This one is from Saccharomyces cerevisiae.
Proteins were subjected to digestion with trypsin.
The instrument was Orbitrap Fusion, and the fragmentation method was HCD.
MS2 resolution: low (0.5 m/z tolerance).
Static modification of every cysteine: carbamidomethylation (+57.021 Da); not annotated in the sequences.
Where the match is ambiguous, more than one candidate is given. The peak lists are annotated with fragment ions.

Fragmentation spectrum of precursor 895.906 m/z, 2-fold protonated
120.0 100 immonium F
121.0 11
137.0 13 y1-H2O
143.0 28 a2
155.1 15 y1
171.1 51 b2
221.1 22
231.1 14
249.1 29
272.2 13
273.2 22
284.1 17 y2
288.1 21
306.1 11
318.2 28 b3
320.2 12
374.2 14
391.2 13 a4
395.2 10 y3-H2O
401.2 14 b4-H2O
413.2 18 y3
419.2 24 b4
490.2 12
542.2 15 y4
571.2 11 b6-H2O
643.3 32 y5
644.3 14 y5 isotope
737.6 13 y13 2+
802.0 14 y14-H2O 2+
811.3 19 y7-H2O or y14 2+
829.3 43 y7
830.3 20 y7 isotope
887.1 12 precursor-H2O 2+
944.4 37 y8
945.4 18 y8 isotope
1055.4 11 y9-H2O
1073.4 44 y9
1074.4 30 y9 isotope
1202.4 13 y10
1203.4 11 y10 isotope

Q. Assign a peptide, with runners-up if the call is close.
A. VAFTGLEEDGETEEEK[Label:13C(6)15N(2)]
Est. probability: 0.99